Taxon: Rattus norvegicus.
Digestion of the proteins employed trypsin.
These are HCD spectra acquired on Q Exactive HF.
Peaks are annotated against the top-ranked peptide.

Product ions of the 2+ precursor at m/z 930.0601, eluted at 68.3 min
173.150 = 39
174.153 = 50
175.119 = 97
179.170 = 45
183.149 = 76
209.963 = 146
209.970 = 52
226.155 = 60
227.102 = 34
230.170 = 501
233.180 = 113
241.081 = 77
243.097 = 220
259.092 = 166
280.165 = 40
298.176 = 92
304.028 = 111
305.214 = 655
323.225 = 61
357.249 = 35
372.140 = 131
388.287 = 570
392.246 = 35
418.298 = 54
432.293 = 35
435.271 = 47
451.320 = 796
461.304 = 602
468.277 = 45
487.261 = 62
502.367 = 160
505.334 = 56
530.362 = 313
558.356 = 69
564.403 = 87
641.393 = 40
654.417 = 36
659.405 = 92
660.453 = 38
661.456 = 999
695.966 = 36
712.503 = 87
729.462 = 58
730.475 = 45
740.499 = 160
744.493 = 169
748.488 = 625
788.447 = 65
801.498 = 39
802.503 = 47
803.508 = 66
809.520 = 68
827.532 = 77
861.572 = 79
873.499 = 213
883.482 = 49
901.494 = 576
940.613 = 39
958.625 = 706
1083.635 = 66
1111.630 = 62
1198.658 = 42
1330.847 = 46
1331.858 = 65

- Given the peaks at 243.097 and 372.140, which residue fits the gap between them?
  gap=129.043; residue=glutamate (E); residue mass=129.043

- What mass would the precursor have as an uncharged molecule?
  Multiplying (m/z − 1.00728) by 2 gives a neutral mass of 1858.106 Da.

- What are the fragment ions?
  451.320 y1 +K(tmtpro) | 564.403 y2 +L | 661.456 y3 +P | 748.488 y4 +S | 861.572 y5 +I | 958.625 y6 +P | 695.966 y7(2+) +K(tmtpro) | 744.493 y8(2+) +P | 243.097 b2 +(ac)-AE | 372.140 b3 +E | 901.494 b5 +PK(tmtpro) | 1111.630 b7 +PI | 1198.658 b8 +S | 730.475 y4-H2O | 940.613 y6-H2O | 883.482 b5-H2O | 873.499 a5 | 1083.635 a7 | 227.102 int(EP) | 241.081 int(EE-H2O) | 259.092 int(EE) | 280.165 int(PIS-H2O) | 298.176 int(PIS) | 502.367 int(PK(tmtpro)-CO) | 530.362 int(PK(tmtpro)) | 641.393 int(EPK(tmtpro)-H2O) | 659.405 int(EPK(tmtpro)) | 740.499 int(PK(tmtpro)PI) | 788.447 int(EEPK(tmtpro)) | 827.532 int(PK(tmtpro)PIS) | 305.214 tag ion

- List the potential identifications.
  (ac)-AEEPK(tmtpro)PISPLK(tmtpro) [confident, 99%]